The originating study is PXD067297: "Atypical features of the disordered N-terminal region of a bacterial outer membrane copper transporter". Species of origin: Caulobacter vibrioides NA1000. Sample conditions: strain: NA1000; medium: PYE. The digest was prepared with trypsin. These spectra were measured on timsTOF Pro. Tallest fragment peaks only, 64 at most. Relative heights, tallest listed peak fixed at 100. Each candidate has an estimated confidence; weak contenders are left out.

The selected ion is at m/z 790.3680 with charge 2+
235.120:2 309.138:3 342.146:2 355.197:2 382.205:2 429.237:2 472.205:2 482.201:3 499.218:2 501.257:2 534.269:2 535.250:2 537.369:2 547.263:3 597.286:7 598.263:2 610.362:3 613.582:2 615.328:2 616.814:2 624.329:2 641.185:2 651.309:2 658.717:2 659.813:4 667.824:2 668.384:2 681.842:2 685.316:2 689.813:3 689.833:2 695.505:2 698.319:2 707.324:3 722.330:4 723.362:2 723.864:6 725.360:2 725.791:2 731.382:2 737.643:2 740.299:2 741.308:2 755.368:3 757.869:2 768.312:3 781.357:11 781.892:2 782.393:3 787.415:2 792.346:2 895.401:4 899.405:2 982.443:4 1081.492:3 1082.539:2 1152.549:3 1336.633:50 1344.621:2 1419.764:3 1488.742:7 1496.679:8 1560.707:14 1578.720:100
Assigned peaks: 707.324 -> y6; 895.401 -> y8 +ST; 982.443 -> y9 +S; 1152.549 -> y11 +AV; 1336.633 -> y13 +PS; 499.218 -> b5; 685.316 -> b7 +VS; 659.813 -> y13-H2O++; 781.357 -> precursor-H2O++; 355.197 -> int. PSAV
Top candidate: NEPSAVSSTTSDAWK
Estimated confidence: strong
Also possible: nothing close
PTMs: none | Chemical formula: C66H102N18O27 | Monoisotopic mass: 1578.7162 Da | Backbone bonds with an ion: 6 of 14 | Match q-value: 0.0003 | Protein match: Carboxypeptidase S (CCNA_00773, A0A0H3C6J6) | Location: 398-412 | Species: Caulobacter vibrioides | Precursor neutral mass: 1578.721 Da